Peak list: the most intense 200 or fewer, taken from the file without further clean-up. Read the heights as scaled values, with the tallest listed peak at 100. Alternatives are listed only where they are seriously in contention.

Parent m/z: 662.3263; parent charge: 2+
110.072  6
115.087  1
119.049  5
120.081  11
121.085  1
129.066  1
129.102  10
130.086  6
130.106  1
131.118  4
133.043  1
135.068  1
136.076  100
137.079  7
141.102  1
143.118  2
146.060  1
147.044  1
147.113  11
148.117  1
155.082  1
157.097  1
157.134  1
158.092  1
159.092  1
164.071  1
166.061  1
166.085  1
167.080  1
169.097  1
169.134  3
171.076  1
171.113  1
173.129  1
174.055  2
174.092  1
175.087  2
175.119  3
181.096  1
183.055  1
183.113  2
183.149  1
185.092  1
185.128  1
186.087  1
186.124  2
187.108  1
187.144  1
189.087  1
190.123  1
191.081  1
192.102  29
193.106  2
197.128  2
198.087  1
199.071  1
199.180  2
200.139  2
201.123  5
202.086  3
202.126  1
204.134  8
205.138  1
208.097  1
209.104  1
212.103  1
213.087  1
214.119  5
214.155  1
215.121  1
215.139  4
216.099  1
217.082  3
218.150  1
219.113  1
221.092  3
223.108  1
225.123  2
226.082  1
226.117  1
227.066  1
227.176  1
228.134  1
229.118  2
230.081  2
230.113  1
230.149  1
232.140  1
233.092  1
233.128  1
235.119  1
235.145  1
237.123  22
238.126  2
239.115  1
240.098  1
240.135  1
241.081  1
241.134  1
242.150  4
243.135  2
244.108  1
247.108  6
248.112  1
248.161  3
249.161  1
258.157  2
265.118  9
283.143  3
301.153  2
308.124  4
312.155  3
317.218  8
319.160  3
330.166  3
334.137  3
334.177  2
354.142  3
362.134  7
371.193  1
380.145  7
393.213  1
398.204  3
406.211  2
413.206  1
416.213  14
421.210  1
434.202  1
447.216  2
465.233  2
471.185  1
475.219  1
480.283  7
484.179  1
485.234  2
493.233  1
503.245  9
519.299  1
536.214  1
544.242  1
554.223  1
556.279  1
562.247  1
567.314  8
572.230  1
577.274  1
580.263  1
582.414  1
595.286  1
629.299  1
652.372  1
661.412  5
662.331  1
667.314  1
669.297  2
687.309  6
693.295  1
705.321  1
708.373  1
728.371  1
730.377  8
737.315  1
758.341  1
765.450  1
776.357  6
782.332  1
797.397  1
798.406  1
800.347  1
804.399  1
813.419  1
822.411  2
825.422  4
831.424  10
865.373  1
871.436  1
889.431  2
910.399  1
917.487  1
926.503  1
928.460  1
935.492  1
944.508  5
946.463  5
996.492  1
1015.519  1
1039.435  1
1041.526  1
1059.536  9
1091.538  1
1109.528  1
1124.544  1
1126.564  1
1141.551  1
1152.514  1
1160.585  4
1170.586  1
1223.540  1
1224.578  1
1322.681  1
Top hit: YTDLTYSYGIK (0.98)
Mass error: -1.0 ppm
Matched intensity: 55%
Backbone bonds with an ion: 9 of 10
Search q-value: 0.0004
Observed mass: 1322.638 Da
Order not fixed by the main ion series: G9-I10
Explained peaks:
ion	m/z
y1-H2O	129.102
y1-NH3	130.086
y1-H2O 13C	130.106
Y immonium	136.076
Y immonium 13C	137.079
internal GI-CO	143.118
y1	147.113
y1 13C	148.117
internal GI	171.113
internal LT-CO	187.144
internal TD-CO	189.087
internal LT-H2O	197.128
internal TD-H2O	199.071
internal DL-CO	201.123
internal DL-CO 13C	202.126
internal LT	215.139
internal TD	217.082
internal YG	221.092
internal DL	229.118
a2	237.123
a2 13C	238.126
b2-H2O	247.108
b2-H2O 13C	248.112
b2	265.118
internal SYG	308.124
internal TDL-H2O	312.155
y3	317.218
internal TDL	330.166
internal YGI	334.177
b3-H2O	362.134
b3	380.145
y7²⁺	416.213
internal SYGI	421.210
a4	465.233
internal YSYG	471.185
b4-H2O	475.219
y4	480.283
b4	493.233
y5	567.314
precursor²⁺	662.331
y6	730.377
y7-H2O	813.419
y7	831.424
y8-H2O	926.503
y8	944.508
y9-H2O	1041.526
y9	1059.536
y10	1160.585

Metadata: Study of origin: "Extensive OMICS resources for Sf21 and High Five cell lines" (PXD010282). The study's record names Spodoptera frugiperda and Trichoplusia ni. Conditions of this sample: strain: Sf21; material: cells; extract: tryptic peptides, high pH reversed-phase prefractionated; method: MaxQuant Andromeda peak list, HCD FTMS. Proteins were subjected to digestion with trypsin. Where isotope peaks gave a fragment's charge, it was converted to its singly charged m/z.